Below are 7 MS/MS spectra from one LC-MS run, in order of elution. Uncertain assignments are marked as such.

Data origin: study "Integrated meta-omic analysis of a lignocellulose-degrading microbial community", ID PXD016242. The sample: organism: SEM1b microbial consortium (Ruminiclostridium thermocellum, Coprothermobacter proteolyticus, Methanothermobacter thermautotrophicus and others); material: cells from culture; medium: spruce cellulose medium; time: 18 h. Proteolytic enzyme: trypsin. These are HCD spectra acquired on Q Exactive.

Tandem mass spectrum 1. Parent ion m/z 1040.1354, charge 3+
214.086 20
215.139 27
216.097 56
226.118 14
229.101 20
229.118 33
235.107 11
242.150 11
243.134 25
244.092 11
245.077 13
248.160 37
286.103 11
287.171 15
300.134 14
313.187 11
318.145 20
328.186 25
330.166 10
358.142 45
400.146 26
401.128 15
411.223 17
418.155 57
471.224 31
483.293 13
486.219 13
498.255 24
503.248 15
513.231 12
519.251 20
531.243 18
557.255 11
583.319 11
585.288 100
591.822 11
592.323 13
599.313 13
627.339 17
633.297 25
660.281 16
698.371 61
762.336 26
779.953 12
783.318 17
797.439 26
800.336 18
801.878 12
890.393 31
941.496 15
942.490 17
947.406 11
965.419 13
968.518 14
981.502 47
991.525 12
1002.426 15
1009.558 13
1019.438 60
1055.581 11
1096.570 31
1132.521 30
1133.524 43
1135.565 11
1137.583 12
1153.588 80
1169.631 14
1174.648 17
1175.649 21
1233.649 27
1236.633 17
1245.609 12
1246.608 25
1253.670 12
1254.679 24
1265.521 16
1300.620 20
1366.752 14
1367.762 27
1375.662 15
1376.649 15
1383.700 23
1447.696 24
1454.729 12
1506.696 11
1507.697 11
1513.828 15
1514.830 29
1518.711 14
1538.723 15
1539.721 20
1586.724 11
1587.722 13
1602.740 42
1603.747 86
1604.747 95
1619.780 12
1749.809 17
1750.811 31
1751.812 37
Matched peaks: {"216.097": "b2", "244.092": "internal DGA", "248.160": "y2", "286.103": "b3-NH3", "330.166": "internal IES", "400.146": "b4-H2O", "401.128": "b4-NH3", "411.223": "y3", "418.155": "b4", "498.255": "y4", "503.248": "a5", "513.231": "b5-H2O", "531.243": "b5", "585.288": "y5", "599.313": "internal PW[Oxidation]VIS", "660.281": "b6", "698.371": "y6", "797.439": "y7", "800.336": "b8-H2O", "801.878": "y14-NH3²⁺", "947.406": "b9-H2O", "965.419": "b9", "981.502": "y8-H2O", "1096.570": "y9", "1153.588": "y10", "1265.521": "b13", "1300.620": "y11", "1383.700": "y12-CH4SO", "1447.696": "y12", "1454.729": "y13-CH4SO", "1602.740": "y14-NH3", "1619.780": "y14"}
Suggested sequence: NTSDIESAFGDGAYATAFM[Oxidation]GPW[Oxidation]VISSYTK
How sure: 0.65
Lower-ranked matches: NTSDIESAFGDGAYATAFM[Oxidation]GP[Oxidation]WVISSYTK, 0.10
Too few site-determining ions to place the modification firmly.

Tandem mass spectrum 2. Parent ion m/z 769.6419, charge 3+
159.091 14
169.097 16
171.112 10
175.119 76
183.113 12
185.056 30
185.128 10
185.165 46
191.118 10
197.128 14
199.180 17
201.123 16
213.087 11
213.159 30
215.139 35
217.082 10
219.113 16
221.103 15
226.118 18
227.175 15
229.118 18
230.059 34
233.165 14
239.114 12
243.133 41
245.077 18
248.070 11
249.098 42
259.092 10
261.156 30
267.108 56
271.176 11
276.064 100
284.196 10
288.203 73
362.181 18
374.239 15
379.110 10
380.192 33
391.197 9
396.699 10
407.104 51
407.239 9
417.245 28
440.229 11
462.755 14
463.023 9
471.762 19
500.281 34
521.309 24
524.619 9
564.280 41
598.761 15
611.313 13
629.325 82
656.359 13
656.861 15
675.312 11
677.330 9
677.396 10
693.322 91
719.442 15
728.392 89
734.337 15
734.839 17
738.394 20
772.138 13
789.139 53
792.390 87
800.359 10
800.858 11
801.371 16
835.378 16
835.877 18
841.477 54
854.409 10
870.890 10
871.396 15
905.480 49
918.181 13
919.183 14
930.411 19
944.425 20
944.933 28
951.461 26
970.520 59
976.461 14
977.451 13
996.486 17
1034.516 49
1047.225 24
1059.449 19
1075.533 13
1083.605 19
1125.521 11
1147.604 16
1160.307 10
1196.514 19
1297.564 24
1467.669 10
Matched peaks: {"175.119": "y1", "248.070": "a2", "271.176": "y2-NH3", "276.064": "b2", "288.203": "y2", "379.110": "a3", "396.699": "y6²⁺", "407.104": "b3", "417.245": "y3", "500.281": "y4-CH4SO", "564.280": "y4", "629.325": "y5-CH4SO", "675.312": "y5-H2O", "693.322": "y5", "728.392": "y6-CH4SO", "789.139": "b6", "792.390": "y6", "841.477": "y7-CH4SO", "905.480": "y7", "918.181": "b7", "919.183": "b7 M+1", "970.520": "y8-CH4SO", "1034.516": "y8", "1047.225": "b8", "1083.605": "y9-CH4SO", "1147.604": "y9", "1160.307": "b9"}
Suggested sequence: C[Carbamidomethyl]DMVDDEELLELVEM[Oxidation]EIR plus an iron(III) ion in place of three protons (+52.911 Da), site not determined
How sure: 0.90
Lower-ranked matches: nothing close

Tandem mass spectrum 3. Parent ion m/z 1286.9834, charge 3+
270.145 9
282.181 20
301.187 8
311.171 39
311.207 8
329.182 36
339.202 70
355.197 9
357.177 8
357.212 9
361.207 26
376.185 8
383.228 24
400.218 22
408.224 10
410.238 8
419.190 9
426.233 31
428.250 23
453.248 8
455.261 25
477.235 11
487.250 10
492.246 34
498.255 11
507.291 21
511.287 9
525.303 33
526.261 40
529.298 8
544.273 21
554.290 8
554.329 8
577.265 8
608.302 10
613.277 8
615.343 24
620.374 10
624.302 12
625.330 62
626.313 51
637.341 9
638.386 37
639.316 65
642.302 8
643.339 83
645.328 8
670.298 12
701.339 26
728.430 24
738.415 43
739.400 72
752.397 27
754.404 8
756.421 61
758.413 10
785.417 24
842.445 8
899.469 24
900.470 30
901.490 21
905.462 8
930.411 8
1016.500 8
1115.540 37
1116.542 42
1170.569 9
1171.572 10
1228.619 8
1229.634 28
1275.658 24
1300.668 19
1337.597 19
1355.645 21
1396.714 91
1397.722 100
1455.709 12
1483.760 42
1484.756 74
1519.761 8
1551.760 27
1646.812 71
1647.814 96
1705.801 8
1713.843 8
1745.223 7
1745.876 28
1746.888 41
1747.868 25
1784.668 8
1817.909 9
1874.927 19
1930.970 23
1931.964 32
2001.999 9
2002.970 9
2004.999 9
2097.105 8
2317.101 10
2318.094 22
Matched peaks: {"282.181": "internal PAI", "301.187": "a3", "311.171": "b3-H2O", "329.182": "b3", "339.202": "internal IPQ", "357.212": "internal SGVI", "361.207": "y3", "376.185": "internal DFI", "383.228": "internal PAIT", "400.218": "b4", "408.224": "internal FIF", "419.190": "internal YSPA", "426.233": "internal PQIS", "428.250": "internal QISV", "477.235": "internal ITDF", "487.250": "b5", "492.246": "y4", "498.255": "internal PAITD", "525.303": "internal PQISV", "526.261": "b6-H2O", "544.273": "b6", "615.343": "a7", "625.330": "b7-H2O", "626.313": "b7-NH3", "638.386": "internal PQISVI", "639.316": "y5", "643.339": "b7", "728.430": "a8", "738.415": "b8-H2O", "739.400": "b8-NH3", "752.397": "y6", "756.421": "b8", "899.469": "y7", "900.470": "y7 M+1", "1115.540": "y9", "1116.542": "y9 M+1", "1228.619": "y10", "1396.714": "y12", "1397.722": "y12 M+1", "1483.760": "y13", "1484.756": "y13 M+1", "1646.812": "y14", "1647.814": "y14 M+1", "1745.876": "y15", "1746.888": "y15 M+1", "1930.970": "y18", "1931.964": "y18 M+1", "2001.999": "y19"}
Suggested sequence: NTLASGVIPQISVIM[Oxidation]GPC[Carbamidomethyl]AGGAVYSPAITDFIFMVDK isolated at M+3
How sure: 0.85
Lower-ranked matches: NTLASGVIPQ[Deamidated]ISVIM[Oxidation]GPC[Carbamidomethyl]AGGAVYSPAITDFIFMVDK isolated at M+2, 0.10
The 1 Da shift has two readings: isotope or deamidation.
Mods: oxidation on M15 and carbamidomethylation on C18

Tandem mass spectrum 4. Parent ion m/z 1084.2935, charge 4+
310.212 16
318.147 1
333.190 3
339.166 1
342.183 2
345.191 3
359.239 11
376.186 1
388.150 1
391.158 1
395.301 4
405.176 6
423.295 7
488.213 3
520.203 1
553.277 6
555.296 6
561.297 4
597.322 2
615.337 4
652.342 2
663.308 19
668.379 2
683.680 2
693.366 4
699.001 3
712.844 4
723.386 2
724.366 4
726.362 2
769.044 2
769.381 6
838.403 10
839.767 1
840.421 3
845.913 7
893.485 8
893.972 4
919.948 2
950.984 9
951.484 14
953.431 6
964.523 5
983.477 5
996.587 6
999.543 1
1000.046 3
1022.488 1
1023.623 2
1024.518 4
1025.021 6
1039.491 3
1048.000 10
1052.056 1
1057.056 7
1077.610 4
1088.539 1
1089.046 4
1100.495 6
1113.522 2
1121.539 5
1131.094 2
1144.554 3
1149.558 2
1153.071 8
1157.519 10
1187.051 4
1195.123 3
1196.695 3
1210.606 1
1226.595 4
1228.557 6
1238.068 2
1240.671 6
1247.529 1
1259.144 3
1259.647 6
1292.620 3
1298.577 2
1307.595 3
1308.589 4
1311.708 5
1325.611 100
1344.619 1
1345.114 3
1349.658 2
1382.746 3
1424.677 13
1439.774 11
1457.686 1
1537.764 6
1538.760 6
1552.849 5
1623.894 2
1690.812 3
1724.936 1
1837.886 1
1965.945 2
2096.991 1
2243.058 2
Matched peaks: {"310.212": "b3", "342.183": "internal PLM", "359.239": "y3", "376.186": "internal LDF", "391.158": "internal DFQ", "395.301": "a4", "405.176": "internal FQE", "423.295": "b4", "488.213": "internal PAGFD", "520.203": "internal DFQE", "555.296": "internal PLMNV", "561.297": "y5", "663.308": "y12²⁺", "668.379": "internal PLMNVI", "712.844": "y13²⁺", "724.366": "y6", "769.381": "y14²⁺", "838.403": "y7", "953.431": "y8", "999.543": "b20²⁺", "1000.046": "b20²⁺ M+1", "1057.056": "b21²⁺", "1100.495": "y9", "1157.519": "y10", "1228.557": "y11", "1259.144": "b24²⁺", "1259.647": "b24²⁺ M+1", "1307.595": "y12-H2O", "1308.589": "y12-NH3", "1325.611": "y12", "1345.114": "y24-H2O²⁺", "1424.677": "y13", "1537.764": "y14", "1538.760": "y14 M+1"}
Suggested sequence: VLPIPLMNVINGGVHADSGLDFQEFMIVPAGFDNYSDALR isolated at M+2
How sure: 0.85
Lower-ranked matches: nothing close
Mods: none

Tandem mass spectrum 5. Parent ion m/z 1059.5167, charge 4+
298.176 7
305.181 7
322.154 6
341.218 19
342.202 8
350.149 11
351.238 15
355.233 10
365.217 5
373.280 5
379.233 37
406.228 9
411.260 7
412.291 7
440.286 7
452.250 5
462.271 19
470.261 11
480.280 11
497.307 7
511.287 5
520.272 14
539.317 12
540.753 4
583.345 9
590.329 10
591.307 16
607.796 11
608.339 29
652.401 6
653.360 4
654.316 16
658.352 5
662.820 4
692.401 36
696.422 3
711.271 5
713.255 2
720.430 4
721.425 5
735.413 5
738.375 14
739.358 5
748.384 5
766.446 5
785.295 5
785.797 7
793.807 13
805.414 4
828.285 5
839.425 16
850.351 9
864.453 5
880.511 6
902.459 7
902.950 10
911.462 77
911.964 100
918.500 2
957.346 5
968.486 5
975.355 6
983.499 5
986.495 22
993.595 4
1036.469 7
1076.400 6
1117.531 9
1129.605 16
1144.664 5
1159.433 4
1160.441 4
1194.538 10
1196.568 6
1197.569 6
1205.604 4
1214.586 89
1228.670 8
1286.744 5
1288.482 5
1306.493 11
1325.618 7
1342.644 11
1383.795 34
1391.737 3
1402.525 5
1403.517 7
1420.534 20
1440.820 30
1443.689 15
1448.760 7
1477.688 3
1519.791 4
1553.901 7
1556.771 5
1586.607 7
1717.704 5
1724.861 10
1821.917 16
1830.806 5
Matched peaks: {"298.176": "internal PSL", "305.181": "y3", "322.154": "a2", "341.218": "internal QIV", "342.202": "internal IVE", "350.149": "b2", "355.233": "internal LIQ", "379.233": "internal LPPA", "406.228": "y4", "411.260": "internal PSLI", "470.261": "internal QIVE", "480.280": "internal PPAIT", "511.287": "internal PAITQ", "520.272": "y5", "539.317": "internal PSLIQ", "591.307": "y6", "607.796": "y11²⁺", "608.339": "internal PPAITQ", "652.401": "internal PSLIQI", "662.820": "y12-H2O²⁺", "713.255": "b5", "738.375": "y7", "828.285": "b6", "839.425": "y8", "902.459": "y17-H2O²⁺", "902.950": "y17-NH3²⁺", "911.462": "y17²⁺", "911.964": "y17²⁺ M+1", "957.346": "b7-H2O", "968.486": "y9-H2O", "975.355": "b7", "986.495": "y9", "1076.400": "b8", "1117.531": "y10", "1129.605": "y21-H2O²⁺", "1159.433": "b9-H2O", "1160.441": "b9-H2O M+1", "1196.568": "y11-H2O", "1197.569": "y11-NH3", "1214.586": "y11", "1288.482": "b10-H2O", "1306.493": "b10", "1325.618": "y12-NH3", "1342.644": "y12", "1402.525": "b11-H2O", "1403.517": "b11-NH3", "1420.534": "b11", "1443.689": "y13", "1556.771": "y14", "1586.607": "b13-H2O", "1717.704": "b14", "1724.861": "y16", "1821.917": "y17"}
Suggested sequence: YWTDM[Oxidation]DFTTENPSLIQIVELPPAITQPMFTFANTGTK isolated at M+1
How sure: 0.98
Lower-ranked matches: nothing close
Mods: oxidation on M5

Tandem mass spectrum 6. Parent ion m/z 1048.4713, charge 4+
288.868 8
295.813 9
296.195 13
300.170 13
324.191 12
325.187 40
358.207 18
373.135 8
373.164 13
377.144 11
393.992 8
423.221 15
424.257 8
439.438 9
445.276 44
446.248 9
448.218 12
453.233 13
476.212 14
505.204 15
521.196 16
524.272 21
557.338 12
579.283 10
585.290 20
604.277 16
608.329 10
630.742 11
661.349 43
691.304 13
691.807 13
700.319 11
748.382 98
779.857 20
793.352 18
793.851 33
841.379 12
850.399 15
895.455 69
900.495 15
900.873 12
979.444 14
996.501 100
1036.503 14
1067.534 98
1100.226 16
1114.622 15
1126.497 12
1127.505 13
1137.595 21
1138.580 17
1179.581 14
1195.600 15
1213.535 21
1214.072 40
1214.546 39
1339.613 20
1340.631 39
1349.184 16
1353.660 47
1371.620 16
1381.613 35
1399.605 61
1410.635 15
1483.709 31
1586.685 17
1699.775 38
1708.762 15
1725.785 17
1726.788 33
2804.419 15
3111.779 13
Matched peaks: {"300.170": "internal WI", "373.164": "internal WW", "377.144": "internal GGDF", "445.276": "y4", "448.218": "internal QATF", "661.349": "y6", "691.304": "b11-H2O²⁺", "691.807": "b11-NH3²⁺", "700.319": "b11²⁺", "748.382": "y7", "793.352": "b12²⁺", "793.851": "b12²⁺ M+1", "841.379": "b13-NH3²⁺", "895.455": "y8", "979.444": "b8", "996.501": "y9", "1067.534": "y10", "1126.497": "b9", "1127.505": "b9 M+1", "1195.600": "y11", "1213.535": "b10", "1353.660": "y13", "1371.620": "a11", "1381.613": "b11-H2O", "1399.605": "b11", "1708.762": "y16-H2O", "1726.788": "y16"}
Suggested sequence: NDWNVVHNFSWWIYGAGGDFVN[Deamidated]EEGTQATFSSENALK
How sure: 0.25
Lower-ranked matches: nothing close

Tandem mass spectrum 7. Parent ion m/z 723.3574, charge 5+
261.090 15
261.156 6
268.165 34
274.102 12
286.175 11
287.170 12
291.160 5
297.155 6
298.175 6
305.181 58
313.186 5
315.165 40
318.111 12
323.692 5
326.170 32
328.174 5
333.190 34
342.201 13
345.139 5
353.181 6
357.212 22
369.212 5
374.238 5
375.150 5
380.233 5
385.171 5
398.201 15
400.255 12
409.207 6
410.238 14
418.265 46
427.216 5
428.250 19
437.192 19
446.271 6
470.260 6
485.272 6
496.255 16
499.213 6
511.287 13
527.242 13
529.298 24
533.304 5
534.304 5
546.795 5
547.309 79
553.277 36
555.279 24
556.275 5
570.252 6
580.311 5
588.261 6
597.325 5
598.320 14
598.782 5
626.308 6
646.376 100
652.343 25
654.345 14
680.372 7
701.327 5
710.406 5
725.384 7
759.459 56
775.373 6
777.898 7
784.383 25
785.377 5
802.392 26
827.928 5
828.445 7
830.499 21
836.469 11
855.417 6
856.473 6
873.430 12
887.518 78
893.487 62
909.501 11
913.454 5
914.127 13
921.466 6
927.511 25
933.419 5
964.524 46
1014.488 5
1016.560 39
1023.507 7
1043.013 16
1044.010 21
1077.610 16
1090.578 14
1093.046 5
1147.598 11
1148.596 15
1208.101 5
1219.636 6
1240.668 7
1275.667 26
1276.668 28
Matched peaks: none
Suggested sequence: not identified